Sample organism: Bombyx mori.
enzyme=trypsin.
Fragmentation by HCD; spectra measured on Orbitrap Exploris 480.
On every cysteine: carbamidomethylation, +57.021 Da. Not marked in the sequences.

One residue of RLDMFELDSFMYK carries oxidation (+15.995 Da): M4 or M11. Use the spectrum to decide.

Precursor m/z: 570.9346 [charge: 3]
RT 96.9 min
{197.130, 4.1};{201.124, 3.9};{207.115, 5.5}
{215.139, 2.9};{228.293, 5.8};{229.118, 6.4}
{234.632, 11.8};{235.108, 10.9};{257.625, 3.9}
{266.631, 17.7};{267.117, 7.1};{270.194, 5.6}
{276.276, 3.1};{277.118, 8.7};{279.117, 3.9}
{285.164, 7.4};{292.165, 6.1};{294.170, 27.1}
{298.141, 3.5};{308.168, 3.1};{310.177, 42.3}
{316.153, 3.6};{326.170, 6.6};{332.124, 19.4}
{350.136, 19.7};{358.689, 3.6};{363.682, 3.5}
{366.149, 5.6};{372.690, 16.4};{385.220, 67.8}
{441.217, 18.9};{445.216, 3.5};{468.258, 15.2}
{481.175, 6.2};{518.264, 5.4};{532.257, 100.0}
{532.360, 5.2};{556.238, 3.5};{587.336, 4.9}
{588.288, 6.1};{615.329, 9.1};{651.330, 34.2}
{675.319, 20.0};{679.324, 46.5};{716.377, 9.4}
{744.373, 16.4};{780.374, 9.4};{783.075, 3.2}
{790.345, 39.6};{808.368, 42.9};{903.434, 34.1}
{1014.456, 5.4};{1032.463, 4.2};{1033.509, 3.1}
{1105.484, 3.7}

The modification sits at M4, so the peptide is RLDM[+15.9949]FELDSFMYK. Putting the modification on M4 matches b(4) at 532.257, b(5) at 679.324 and b(6) at 808.368; putting it on M11 does not.

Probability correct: 99%
Peaks accounted for:
201.124	int LD-CO
207.115	int SF-CO
229.118	int LD
235.108	int SF
257.625	b(4)-H2O²⁺
266.631	b(4)²⁺
270.194	b(2)
277.118	int FE
279.117	int FM
292.165	y(2)-H2O
298.141	int LDS-H2O
310.177	y(2)
316.153	int LDS
332.124	int DSF-H2O
350.136	int DSF
366.149	int SFM
385.220	b(3)
441.217	y(3)
468.258	b(4)-CH4SO
481.175	int DSFM
532.257	b(4)
588.288	y(4)
615.329	b(5)-CH4SO
651.330	a(5)
675.319	y(5)
679.324	b(5)
744.373	b(6)-CH4SO
780.374	a(6)
790.345	y(6)
808.368	b(6)
903.434	y(7)
1014.456	y(8)-H2O
1032.463	y(8)